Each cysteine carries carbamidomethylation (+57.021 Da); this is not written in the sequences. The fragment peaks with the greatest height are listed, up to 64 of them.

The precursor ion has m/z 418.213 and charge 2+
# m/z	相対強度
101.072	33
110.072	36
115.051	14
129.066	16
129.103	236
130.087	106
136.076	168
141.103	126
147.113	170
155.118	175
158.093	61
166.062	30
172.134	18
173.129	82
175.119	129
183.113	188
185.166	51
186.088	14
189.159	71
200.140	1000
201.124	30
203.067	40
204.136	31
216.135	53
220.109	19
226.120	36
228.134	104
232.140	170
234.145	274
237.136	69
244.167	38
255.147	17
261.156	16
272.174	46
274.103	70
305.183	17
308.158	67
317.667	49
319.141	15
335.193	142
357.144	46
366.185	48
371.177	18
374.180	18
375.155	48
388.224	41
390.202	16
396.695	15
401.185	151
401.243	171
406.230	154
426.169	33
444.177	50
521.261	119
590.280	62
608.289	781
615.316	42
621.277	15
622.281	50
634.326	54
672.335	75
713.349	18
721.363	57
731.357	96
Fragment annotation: 147.11 [y1 +K] | 234.15 [y2 +S] | 335.19 [y3 +T] | 406.23 [y4 +A] | 521.26 [y5 +D] | 608.29 [y6 +S] | 228.13 [b2 +NI] | 129.10 [y1-H2O] | 130.09 [y1-NH3] | 216.14 [y2-H2O] | 590.28 [y6-H2O] | 200.14 [a2] | 173.13 [int. IS-CO] | 183.11 [int. IS-H2O] | 201.12 [int. IS] | 203.07 [int. SD] | 274.10 [int. SDA]
Possible peptides:
* NISDATSK | confident
Mods: none
Intensity explained: 58%
Cleavages seen: 6 of 7
From protein: Structural maintenance of chromosomes protein (SMC4, Q8AWB9)
Location: 409-416
Measured neutral mass: 834.411 Da

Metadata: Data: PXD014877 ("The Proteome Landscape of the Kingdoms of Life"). Experimental condition: organism: Gallus gallus; fraction: high-pH fraction 7. Proteins were digested with trypsin. How were the spectra acquired? On Q Exactive, using HCD.